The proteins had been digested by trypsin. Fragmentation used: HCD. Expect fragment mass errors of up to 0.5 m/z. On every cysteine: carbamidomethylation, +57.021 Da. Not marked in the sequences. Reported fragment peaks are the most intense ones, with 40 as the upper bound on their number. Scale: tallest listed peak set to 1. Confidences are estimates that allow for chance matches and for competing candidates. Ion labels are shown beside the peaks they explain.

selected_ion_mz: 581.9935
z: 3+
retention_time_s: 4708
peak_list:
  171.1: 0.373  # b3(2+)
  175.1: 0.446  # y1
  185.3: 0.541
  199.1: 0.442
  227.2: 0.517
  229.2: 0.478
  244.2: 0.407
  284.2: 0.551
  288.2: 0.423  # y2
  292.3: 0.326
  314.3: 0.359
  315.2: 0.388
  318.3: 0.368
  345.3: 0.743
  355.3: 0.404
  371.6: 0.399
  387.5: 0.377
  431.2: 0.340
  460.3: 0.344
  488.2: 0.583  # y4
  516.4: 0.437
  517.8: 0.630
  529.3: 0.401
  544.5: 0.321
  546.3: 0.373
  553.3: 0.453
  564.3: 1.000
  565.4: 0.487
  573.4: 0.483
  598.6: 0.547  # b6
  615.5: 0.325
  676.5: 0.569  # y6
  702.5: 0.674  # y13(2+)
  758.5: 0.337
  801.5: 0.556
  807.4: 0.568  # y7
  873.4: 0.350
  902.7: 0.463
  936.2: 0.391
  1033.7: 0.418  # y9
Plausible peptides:
- KVIVASIPEMTSAELR - 0.99
Mods: none | Elemental formula: C76H134N20O24S | Share of listed intensity explained: 25% | Backbone bonds with an ion: 8 of 15 | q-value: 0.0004 | Species: Deinococcus radiodurans | Order taken from the database: K1-I3, V4-S6, P8-E9, T11-S12, A13-E14